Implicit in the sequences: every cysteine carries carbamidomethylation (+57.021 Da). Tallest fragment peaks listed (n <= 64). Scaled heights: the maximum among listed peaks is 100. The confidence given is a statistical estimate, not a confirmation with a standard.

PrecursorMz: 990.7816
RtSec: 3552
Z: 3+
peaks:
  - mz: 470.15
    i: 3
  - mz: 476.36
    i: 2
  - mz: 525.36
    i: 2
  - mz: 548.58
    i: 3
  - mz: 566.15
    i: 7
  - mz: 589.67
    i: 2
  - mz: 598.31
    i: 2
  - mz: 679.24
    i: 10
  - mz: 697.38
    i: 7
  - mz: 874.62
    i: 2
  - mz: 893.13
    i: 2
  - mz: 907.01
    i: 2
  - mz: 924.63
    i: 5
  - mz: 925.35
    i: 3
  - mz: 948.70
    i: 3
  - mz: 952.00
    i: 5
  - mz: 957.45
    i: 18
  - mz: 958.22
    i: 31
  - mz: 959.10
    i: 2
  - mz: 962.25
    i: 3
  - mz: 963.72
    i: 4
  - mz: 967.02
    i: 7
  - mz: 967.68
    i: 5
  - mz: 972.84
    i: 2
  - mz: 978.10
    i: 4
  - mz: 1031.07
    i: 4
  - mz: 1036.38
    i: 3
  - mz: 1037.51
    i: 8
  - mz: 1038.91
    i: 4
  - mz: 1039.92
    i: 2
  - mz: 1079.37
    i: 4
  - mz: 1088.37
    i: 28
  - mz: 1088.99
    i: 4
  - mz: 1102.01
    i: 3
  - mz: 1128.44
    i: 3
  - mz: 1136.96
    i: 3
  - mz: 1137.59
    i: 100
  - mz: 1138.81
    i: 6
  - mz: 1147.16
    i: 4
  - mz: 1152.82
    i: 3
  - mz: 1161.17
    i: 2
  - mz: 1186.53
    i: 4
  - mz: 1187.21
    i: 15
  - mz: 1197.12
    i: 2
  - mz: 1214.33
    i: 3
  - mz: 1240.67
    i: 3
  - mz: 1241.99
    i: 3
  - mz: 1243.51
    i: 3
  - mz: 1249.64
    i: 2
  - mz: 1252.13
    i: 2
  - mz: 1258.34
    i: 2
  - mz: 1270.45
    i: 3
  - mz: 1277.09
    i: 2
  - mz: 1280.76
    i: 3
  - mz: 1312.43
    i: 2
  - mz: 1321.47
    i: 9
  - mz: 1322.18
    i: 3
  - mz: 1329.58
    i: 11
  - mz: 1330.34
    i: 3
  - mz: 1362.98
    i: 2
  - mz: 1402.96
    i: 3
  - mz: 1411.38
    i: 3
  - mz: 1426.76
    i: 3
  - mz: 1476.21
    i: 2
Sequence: GAALGDLVPSRPPS(ph)FS(ph)PCPAEDLFPGR
How sure: 0.75
Could also be: GAALGDLVPS(ph)RPPSFS(ph)PCPAEDLFPGR, 0.15
Positional isomers that this scan does not fully resolve.
Observed mass: 2969.323 Da
Assigned peaks (first sequence): 476.36 = y4, 1137.59 = y19++, 1187.21 = y20++, 1243.51 = y21++, 1329.58 = y23++, 598.31 = b7, 697.38 = b8, 1037.51 = b11, 1240.67 = y11-H2O, 1252.13 = y22-H3PO4++, 1280.76 = y23-H3PO4++, 679.24 = b8-H2O, 1321.47 = b24++ or b25-H3PO4++, 958.22 = p-H3PO4+++

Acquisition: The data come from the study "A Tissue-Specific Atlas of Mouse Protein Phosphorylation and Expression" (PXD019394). The sample was prepared from Mus musculus. Sample details: run type: fraction series; material: testis; extract: phosphopeptides, SCX-IMAC enrichment; fraction: 4. Proteolysis was carried out with trypsin. Spectra from LTQ Orbitrap, fragmentation method CID. Fragments were measured at unit resolution, so match them within 0.5 m/z.